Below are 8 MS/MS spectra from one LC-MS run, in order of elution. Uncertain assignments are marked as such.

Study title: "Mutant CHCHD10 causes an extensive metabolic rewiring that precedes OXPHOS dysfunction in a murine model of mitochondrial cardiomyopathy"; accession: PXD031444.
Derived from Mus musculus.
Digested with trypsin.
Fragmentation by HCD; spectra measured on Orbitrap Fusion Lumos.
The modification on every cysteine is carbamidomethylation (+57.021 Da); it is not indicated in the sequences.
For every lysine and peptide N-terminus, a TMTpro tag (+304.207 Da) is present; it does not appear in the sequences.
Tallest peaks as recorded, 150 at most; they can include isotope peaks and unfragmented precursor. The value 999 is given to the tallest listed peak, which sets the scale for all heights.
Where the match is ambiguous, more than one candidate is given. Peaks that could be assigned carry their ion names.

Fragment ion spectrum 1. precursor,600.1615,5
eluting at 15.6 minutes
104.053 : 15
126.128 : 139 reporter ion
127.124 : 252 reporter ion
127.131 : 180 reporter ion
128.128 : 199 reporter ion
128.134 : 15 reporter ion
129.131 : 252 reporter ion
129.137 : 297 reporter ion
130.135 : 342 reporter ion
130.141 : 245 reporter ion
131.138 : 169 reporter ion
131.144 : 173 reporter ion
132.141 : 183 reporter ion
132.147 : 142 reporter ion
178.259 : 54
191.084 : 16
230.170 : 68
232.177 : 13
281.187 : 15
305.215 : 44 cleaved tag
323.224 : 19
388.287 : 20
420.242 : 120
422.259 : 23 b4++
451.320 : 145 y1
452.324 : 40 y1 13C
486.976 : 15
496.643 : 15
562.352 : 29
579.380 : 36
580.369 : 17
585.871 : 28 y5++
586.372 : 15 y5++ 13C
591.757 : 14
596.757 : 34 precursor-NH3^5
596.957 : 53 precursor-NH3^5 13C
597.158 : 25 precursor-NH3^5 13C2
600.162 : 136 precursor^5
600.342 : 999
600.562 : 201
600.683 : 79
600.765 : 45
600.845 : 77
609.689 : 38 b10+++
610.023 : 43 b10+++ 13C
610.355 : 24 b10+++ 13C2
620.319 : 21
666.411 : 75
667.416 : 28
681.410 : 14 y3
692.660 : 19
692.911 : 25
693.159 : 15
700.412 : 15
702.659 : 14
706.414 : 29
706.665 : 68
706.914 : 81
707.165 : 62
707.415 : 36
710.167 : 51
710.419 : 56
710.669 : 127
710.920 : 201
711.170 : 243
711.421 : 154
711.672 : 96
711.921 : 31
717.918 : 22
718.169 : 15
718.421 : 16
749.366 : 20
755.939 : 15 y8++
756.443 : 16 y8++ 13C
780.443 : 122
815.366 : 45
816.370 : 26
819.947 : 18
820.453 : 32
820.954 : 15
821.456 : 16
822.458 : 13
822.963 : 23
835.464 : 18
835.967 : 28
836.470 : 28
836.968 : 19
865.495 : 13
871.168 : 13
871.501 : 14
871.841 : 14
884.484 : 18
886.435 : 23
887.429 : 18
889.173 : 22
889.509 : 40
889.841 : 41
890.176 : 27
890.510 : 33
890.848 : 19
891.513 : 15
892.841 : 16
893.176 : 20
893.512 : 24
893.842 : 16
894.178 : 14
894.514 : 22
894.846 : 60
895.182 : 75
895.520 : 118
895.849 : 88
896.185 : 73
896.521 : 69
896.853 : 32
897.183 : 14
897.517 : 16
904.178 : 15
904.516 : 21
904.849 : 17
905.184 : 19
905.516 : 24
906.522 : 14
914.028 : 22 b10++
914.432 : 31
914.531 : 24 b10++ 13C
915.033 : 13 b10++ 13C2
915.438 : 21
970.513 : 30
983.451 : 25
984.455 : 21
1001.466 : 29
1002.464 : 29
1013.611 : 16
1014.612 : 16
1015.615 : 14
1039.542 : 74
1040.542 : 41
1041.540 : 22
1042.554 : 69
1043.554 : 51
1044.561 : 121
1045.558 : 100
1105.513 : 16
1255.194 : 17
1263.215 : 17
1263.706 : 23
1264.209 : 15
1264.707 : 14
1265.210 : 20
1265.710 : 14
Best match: RRPENPKPQDGKETK
ID confidence: highly likely, 90%
Modified residues: only the fixed ones
Observed mass: 2995.771 Da

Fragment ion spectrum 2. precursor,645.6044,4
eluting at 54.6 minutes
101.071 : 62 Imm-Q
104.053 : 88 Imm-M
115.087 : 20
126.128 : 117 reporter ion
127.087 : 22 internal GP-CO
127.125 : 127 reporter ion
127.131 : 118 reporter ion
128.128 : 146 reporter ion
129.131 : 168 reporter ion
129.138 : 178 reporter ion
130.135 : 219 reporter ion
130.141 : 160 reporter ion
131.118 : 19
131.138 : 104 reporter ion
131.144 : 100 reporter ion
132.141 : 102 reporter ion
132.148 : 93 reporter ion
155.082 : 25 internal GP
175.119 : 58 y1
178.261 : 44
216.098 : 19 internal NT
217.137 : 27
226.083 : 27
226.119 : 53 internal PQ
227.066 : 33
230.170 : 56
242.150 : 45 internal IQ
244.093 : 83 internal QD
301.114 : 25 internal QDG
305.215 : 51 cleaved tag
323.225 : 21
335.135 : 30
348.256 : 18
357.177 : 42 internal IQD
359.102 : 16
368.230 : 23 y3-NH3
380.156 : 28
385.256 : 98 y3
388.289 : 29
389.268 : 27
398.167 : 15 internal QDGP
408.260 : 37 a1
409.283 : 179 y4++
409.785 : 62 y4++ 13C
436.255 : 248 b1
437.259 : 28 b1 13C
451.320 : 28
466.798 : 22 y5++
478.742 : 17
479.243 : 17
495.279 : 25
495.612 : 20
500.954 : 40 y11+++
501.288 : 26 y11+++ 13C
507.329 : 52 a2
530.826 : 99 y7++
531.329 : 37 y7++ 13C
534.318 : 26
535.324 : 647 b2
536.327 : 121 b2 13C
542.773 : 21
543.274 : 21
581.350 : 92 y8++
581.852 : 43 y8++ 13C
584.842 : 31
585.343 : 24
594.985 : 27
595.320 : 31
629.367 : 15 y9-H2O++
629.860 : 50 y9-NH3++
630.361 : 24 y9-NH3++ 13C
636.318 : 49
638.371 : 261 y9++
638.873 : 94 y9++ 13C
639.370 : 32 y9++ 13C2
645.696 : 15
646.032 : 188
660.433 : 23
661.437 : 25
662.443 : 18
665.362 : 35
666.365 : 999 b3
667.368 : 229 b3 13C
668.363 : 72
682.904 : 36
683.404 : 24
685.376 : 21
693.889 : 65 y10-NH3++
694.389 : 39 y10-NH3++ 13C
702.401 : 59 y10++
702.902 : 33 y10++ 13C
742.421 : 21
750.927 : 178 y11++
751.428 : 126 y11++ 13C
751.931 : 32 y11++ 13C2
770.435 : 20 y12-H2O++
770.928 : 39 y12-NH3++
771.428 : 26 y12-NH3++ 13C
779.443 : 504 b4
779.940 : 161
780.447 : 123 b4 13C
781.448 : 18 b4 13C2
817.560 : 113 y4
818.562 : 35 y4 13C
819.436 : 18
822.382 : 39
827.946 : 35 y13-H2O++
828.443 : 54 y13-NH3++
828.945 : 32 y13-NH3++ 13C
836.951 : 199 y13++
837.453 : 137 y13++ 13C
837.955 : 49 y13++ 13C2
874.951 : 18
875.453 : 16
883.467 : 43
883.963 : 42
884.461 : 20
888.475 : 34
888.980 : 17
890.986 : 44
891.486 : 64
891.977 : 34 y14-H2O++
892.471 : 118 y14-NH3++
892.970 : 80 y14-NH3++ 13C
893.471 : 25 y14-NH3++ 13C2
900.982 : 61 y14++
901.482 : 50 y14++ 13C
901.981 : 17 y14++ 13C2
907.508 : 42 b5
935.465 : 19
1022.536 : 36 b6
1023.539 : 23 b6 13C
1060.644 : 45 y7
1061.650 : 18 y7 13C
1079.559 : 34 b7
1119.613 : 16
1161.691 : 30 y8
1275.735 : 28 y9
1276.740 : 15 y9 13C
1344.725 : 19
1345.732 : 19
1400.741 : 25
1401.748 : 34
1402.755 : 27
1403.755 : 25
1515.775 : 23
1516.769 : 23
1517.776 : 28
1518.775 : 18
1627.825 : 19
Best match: MVMIQDGPQNTGADKPLR
ID confidence: almost certain, 99%
Modified residues: only the fixed ones
Observed mass: 2578.388 Da

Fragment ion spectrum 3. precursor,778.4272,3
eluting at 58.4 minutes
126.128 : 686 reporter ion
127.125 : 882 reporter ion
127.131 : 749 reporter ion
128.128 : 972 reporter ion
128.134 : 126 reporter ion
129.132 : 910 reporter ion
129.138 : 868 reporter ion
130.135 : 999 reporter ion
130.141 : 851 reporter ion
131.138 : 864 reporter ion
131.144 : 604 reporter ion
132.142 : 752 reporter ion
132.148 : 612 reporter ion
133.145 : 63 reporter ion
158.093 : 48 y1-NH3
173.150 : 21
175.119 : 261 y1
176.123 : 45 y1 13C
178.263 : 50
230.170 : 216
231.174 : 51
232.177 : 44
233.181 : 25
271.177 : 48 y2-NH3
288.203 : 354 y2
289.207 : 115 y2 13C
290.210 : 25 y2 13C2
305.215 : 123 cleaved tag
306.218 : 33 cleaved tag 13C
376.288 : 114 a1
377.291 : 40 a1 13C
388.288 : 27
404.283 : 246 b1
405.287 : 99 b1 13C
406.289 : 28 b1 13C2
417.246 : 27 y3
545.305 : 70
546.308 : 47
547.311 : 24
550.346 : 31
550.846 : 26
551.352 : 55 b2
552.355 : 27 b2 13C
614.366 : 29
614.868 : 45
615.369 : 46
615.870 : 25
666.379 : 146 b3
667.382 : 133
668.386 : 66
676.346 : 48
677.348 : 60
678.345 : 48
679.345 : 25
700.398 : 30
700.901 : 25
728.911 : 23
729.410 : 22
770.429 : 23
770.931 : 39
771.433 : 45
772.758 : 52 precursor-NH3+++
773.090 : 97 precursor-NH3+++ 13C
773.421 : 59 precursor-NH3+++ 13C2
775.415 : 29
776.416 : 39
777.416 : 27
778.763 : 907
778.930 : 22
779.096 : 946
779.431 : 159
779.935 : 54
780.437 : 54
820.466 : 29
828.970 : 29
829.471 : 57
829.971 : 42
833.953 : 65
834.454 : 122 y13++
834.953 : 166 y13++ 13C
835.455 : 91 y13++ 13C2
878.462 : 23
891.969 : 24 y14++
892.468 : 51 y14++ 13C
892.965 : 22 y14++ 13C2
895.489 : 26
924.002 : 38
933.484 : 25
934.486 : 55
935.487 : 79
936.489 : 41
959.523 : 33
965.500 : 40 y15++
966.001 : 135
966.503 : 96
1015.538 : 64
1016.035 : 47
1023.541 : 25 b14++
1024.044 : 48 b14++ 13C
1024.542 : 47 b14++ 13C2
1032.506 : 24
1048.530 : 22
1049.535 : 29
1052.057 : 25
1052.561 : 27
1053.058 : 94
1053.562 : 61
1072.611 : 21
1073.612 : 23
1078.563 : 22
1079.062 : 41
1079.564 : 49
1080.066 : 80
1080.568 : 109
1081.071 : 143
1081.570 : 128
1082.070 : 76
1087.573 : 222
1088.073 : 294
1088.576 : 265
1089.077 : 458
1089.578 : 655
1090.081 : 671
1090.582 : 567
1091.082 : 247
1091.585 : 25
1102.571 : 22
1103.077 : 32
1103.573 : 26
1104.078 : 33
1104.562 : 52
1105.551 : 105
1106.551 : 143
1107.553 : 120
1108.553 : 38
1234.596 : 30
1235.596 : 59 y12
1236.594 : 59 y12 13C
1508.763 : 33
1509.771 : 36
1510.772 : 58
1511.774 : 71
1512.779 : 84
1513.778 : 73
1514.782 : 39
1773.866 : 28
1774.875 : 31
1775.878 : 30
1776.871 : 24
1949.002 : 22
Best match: VFDKDGNGFVSAAELR
ID confidence: almost certain, 99%
Modified residues: only the fixed ones
Observed mass: 2332.260 Da

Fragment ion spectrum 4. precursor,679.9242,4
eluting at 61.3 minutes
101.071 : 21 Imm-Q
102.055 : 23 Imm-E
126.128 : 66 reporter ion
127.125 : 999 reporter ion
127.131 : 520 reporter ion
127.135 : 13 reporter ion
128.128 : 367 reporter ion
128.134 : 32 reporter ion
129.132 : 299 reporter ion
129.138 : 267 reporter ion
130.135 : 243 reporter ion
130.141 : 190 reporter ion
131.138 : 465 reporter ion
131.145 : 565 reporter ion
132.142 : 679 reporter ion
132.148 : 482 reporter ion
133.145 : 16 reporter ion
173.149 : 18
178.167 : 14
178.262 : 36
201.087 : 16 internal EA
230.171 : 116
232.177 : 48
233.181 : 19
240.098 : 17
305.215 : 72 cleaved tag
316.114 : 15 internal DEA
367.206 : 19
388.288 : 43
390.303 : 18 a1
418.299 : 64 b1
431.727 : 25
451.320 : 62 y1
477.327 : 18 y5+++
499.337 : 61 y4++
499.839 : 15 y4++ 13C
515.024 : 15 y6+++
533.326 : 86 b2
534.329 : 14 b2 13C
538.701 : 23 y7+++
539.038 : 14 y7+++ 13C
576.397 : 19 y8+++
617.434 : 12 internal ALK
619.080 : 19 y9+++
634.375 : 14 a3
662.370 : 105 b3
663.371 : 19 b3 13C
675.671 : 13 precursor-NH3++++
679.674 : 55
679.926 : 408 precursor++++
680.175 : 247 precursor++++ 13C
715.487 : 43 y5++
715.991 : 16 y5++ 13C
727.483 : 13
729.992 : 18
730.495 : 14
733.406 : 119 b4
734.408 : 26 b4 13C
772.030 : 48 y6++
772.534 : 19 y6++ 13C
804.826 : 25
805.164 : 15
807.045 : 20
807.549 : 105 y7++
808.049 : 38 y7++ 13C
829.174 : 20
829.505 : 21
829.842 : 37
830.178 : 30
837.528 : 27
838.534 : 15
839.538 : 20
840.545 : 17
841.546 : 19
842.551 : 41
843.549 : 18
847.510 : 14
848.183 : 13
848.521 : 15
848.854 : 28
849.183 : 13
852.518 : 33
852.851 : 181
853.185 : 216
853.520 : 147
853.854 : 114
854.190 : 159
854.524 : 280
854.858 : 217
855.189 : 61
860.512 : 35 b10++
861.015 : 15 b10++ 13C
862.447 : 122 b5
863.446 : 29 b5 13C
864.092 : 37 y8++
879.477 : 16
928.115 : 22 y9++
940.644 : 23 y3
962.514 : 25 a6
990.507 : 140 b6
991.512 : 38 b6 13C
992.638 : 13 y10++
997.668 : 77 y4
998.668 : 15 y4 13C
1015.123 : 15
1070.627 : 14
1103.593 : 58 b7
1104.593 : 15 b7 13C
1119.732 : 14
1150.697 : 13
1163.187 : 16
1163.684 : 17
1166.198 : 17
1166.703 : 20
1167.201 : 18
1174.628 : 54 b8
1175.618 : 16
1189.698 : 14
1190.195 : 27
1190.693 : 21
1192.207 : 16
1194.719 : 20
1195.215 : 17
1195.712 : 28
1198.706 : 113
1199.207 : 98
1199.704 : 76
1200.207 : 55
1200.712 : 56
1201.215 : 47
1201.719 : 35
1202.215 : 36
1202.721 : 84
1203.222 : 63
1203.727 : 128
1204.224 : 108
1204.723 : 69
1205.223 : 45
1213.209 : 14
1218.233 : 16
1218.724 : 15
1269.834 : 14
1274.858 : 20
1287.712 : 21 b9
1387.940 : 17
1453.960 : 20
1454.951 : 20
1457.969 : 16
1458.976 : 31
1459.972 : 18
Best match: LDEAEQLALKGGKK
ID confidence: about even, 50%
Competing matches: LDEAEQIALKGGKK (about even, 50%)
Observed mass: 2715.668 Da

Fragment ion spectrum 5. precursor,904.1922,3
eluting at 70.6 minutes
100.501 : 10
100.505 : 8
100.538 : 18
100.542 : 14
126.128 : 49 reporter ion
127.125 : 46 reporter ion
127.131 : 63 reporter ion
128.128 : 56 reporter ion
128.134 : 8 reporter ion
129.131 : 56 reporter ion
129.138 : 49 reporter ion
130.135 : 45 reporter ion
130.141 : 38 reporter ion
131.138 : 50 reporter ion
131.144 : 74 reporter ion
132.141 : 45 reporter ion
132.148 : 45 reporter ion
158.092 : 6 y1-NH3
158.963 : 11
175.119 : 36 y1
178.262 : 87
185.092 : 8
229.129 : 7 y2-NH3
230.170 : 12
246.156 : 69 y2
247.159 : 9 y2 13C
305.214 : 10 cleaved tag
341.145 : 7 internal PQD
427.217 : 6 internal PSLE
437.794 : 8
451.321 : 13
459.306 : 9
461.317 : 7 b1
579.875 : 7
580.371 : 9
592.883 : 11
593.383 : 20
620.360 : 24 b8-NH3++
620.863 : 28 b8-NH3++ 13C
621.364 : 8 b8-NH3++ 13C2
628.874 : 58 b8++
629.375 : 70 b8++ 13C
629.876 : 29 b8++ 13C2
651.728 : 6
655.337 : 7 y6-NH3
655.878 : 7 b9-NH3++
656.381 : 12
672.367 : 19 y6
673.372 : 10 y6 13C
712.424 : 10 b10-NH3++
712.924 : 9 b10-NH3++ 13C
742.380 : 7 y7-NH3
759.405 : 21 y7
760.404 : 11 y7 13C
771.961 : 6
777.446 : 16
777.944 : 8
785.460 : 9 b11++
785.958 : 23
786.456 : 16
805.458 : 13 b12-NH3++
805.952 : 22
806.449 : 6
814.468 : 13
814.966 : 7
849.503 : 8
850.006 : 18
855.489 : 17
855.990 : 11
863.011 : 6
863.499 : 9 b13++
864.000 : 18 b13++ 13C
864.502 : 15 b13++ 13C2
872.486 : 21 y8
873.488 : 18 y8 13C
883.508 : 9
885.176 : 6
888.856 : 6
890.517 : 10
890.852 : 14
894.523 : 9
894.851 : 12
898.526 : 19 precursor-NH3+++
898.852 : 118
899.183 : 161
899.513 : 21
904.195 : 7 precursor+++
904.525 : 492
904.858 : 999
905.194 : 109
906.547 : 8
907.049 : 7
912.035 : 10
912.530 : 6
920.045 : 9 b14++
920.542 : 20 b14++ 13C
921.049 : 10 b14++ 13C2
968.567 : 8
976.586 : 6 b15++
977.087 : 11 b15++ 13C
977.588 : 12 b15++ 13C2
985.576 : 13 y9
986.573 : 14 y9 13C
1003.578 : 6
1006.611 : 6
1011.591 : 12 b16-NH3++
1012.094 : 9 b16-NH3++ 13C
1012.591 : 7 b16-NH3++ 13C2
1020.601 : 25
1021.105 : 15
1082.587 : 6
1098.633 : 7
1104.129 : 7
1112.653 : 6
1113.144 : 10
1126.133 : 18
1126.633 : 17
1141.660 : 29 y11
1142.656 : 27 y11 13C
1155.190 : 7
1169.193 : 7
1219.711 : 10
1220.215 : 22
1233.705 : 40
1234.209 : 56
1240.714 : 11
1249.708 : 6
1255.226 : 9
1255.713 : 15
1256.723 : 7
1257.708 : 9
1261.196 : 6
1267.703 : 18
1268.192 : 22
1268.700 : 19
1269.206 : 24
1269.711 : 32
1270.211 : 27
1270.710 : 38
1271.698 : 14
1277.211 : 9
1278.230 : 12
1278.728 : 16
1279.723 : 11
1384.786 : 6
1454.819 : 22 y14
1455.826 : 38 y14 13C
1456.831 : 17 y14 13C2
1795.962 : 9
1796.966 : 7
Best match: RLVSRPQDALEGVILSPSLEAR
ID confidence: almost certain, 99%
Modified residues: only the fixed ones
Observed mass: 2709.555 Da

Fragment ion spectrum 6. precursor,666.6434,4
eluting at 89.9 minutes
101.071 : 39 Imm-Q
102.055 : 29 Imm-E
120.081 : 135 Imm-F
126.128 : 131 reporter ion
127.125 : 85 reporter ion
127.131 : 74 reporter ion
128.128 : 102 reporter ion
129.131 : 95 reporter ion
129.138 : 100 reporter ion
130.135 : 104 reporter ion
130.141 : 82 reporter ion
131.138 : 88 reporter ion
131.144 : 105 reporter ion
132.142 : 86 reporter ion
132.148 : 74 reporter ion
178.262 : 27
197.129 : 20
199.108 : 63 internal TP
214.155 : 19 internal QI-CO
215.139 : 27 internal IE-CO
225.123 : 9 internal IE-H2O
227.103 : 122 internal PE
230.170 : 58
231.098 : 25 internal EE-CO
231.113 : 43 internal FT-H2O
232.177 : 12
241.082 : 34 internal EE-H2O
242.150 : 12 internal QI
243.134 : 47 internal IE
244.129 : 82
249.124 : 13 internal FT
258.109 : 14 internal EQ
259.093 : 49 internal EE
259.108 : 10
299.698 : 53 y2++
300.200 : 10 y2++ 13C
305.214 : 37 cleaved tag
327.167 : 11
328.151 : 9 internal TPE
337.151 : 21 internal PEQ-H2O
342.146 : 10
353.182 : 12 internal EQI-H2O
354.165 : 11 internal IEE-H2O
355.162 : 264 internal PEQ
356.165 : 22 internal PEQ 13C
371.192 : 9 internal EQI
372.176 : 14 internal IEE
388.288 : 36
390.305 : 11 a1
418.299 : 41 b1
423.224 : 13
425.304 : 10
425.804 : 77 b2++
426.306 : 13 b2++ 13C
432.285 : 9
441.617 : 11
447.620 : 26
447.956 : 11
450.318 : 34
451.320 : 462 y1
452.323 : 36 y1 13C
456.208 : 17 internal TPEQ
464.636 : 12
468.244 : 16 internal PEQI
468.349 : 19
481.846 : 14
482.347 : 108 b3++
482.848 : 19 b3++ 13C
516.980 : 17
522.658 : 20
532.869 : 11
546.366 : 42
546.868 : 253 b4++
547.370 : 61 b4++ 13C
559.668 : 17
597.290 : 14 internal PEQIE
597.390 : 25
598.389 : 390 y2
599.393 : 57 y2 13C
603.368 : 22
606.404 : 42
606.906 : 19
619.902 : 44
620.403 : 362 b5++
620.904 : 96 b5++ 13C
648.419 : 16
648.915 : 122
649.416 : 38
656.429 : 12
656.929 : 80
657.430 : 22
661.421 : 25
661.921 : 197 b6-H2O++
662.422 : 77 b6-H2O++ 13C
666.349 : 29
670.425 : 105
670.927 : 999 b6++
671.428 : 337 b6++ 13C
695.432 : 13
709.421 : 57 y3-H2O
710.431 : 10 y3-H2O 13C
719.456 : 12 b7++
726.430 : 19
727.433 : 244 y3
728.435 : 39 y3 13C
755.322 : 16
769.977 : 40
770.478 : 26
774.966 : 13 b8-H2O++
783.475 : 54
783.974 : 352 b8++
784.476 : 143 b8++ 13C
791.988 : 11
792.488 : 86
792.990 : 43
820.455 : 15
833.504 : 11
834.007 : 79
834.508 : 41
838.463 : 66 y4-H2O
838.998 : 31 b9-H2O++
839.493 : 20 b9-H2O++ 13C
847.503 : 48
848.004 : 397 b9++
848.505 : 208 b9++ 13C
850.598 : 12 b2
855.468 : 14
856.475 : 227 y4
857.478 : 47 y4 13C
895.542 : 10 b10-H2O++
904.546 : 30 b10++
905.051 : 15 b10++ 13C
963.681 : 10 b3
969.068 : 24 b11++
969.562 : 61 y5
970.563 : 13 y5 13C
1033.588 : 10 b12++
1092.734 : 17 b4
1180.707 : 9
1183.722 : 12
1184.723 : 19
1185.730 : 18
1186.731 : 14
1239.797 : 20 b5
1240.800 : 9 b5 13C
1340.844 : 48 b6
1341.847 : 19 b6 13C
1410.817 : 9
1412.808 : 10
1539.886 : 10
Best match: IKIEFTPEQIEEFK
ID confidence: almost certain, 99%
Modified residues: only the fixed ones
Observed mass: 2662.544 Da

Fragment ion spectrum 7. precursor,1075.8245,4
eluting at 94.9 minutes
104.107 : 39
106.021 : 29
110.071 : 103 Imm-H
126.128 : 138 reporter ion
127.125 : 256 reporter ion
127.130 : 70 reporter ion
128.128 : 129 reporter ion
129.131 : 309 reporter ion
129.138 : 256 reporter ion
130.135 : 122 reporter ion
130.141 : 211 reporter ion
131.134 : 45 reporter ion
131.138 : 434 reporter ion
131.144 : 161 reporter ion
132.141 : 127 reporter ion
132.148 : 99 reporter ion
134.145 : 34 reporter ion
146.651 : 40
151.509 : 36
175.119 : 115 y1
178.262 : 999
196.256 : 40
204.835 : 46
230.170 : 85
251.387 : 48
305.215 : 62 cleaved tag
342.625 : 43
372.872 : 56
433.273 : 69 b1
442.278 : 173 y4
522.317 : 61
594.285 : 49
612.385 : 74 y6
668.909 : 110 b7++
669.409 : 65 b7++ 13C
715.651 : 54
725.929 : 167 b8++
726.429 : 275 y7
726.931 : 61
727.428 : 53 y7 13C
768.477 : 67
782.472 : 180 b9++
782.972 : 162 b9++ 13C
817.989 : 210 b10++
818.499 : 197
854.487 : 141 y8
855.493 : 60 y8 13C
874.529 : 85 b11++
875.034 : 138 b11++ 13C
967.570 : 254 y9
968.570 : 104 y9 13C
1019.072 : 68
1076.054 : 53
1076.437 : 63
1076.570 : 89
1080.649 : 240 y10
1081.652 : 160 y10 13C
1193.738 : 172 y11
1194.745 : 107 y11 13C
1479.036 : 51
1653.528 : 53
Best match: QIKETGANLAICQWGFDDEANHLLLQNGLPAVR
ID confidence: highly likely, 90%
Modified residues: only the fixed ones
Observed mass: 4299.269 Da

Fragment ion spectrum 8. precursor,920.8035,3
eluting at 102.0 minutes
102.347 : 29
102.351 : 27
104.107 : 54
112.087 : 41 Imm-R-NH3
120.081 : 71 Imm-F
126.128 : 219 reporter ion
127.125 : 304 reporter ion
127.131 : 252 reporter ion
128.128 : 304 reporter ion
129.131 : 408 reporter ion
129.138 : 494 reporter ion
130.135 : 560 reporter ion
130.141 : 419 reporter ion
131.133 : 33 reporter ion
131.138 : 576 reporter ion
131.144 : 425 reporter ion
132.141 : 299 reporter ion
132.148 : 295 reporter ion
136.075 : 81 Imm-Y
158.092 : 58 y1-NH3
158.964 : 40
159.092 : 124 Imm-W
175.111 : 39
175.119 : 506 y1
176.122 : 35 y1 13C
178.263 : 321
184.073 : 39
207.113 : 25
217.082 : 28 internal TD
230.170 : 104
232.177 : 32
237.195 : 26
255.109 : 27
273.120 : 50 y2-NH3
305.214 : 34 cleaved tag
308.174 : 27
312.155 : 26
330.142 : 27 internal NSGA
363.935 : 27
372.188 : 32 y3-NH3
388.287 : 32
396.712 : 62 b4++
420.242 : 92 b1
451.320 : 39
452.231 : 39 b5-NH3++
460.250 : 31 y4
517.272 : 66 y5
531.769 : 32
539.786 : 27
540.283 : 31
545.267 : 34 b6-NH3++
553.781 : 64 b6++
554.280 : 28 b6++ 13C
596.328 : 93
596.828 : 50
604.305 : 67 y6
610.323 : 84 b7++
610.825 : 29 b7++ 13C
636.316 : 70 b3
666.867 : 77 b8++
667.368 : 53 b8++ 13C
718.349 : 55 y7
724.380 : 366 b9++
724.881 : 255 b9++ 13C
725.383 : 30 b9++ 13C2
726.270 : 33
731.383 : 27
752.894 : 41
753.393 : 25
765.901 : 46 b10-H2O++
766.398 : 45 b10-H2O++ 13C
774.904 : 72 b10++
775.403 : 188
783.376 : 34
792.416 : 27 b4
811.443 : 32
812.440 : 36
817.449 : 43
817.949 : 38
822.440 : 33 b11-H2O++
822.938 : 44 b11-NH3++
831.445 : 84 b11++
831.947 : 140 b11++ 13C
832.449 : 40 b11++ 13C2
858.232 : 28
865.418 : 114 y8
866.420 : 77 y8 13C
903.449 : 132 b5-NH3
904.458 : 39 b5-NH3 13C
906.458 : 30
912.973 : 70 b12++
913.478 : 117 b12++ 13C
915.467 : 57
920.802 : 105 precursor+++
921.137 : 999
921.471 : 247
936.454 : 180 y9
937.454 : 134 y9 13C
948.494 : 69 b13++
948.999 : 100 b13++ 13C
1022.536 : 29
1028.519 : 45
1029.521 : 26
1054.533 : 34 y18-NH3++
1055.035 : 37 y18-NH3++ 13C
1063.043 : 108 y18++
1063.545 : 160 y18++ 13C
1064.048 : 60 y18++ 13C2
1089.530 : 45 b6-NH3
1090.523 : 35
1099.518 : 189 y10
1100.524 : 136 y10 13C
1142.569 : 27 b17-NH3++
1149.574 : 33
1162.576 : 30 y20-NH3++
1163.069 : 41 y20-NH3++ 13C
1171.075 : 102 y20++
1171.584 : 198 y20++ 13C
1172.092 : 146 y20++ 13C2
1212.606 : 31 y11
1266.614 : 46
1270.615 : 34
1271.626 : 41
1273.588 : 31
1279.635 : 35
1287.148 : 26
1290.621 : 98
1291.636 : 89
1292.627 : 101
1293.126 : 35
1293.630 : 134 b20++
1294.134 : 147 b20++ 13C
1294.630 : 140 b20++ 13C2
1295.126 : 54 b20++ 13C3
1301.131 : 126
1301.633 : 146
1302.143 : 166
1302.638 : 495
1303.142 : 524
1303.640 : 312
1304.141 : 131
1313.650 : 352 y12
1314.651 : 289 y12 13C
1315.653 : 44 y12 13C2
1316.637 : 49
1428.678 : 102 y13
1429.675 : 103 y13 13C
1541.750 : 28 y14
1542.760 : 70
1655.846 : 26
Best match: DTDRQWLIDTLYAFNSGAVDR
ID confidence: almost certain, 99%
Modified residues: only the fixed ones
Observed mass: 2759.389 Da